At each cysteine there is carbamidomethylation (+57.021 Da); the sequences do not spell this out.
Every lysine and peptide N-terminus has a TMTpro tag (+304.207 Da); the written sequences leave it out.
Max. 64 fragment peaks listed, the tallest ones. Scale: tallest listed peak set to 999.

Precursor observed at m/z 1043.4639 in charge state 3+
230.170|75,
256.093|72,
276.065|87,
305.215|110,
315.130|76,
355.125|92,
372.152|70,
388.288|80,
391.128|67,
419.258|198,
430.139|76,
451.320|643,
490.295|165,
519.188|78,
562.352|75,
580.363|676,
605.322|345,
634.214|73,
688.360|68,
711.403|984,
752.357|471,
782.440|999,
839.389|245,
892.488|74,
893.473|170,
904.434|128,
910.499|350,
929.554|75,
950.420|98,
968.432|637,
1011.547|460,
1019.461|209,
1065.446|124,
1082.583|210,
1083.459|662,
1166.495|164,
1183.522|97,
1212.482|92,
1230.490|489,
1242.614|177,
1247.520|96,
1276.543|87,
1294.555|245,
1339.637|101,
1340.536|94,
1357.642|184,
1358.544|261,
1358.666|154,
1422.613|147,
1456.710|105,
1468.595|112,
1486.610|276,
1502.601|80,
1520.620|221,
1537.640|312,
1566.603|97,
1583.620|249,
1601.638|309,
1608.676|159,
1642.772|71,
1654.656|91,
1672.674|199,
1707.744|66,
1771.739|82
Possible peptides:
  NADM[Oxidation]SEDM[Oxidation]QQDAVDCATQAMEK [99%]
Modifications: oxidation on M4 and oxidation on M8
Bonds covered: 21 of 21
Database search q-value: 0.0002
Neutral mass: 3127.370 Da
Stretches of unproven order: none
Labelled peaks:
internal-DC	276.065
tag ion	305.215
internal-QDA	315.130
internal-QQD	372.152
internal-DM[Oxidation]Q	391.128
b1	419.258
y1	451.320
b2	490.295
internal-DM[Oxidation]QQ	519.188
y2-18	562.352
y2	580.363
b3	605.322
b4-64	688.360
y3	711.403
b4	752.357
y4	782.440
b5	839.389
y5-18	892.488
y5-17	893.473
b6-64	904.434
y5	910.499
b6-18	950.420
b6	968.432
y6	1011.547
b7-64	1019.461
b7-18	1065.446
y7	1082.583
b7	1083.459
b8-64	1166.495
b8-18	1212.482
b8	1230.490
y8	1242.614
b9-64	1294.555
y9-18	1339.637
b9-18	1340.536
y9	1357.642
b9	1358.544
b10-64	1422.613
y10	1456.710
b10-18	1468.595
b10	1486.610
b11-64	1537.640
b11-18	1583.620
b11	1601.638
b12-64	1608.676
y12	1642.772
b12-18	1654.656
b12	1672.674
b13-64	1707.744
b13	1771.739

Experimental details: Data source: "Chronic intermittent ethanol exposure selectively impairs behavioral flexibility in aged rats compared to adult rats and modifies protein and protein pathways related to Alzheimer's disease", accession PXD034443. The sample analysed here came from Rattus norvegicus. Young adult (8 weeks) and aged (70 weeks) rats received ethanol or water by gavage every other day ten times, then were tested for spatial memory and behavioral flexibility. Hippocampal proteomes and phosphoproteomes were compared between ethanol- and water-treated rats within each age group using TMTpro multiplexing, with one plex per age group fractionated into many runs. Experimental condition: material: hippocampus; time: young adult (8 weeks old at start); tmt mix: ethanol gavage and water gavage rats; fraction: 6. Digested with trypsin. The data come from Q Exactive HF.